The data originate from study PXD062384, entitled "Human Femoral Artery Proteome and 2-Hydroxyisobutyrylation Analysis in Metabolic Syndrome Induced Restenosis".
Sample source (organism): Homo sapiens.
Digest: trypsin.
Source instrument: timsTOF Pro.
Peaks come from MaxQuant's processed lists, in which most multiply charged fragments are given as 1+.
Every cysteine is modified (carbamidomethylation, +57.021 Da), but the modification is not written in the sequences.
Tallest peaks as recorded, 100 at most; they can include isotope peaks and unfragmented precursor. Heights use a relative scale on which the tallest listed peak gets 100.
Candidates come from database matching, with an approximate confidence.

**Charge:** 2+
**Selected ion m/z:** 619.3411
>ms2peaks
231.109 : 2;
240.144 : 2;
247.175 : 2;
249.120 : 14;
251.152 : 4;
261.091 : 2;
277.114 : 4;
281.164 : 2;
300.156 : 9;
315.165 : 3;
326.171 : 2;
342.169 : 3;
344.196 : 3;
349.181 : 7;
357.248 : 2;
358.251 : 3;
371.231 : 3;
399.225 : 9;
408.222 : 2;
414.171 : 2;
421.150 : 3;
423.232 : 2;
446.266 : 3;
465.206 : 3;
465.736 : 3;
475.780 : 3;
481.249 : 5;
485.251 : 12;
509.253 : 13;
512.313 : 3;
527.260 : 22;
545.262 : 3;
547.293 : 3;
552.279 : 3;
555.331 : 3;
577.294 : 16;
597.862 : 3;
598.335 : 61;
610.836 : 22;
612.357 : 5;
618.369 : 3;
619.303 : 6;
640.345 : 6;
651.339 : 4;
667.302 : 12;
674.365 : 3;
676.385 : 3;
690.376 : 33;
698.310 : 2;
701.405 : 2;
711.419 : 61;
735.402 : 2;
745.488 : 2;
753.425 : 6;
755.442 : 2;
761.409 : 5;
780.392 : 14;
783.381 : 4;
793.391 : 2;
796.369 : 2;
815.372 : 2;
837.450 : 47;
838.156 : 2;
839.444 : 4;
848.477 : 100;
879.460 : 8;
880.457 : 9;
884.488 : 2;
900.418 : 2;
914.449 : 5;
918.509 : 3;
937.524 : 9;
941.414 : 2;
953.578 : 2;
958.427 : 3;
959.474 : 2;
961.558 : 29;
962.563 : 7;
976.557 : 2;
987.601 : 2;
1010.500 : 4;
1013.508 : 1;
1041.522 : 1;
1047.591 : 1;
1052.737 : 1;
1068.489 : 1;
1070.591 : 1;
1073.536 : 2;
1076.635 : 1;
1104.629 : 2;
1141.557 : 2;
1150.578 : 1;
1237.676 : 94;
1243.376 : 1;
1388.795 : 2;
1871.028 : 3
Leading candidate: EFIHILYFR (99%)
Elemental formula: C62H88N14O13
Theoretical neutral mass: 1236.6655 Da
Matched intensity: 54%
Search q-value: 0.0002
Species: Homo sapiens
Residues whose order the peaks leave open: E1-F2, Y7-R9
Assigned peaks:
* 249.120 = a2
* 251.152 = IH internal
* 277.114 = b2
* 485.251 = y3
* 509.253 = b4-18
* 527.260 = b4
* 598.335 = y4
* 640.345 = b5
* 711.419 = y5
* 753.425 = b6
* 848.477 = y6
* 961.558 = y7
* 962.563 = y7+i
* 1237.676 = parent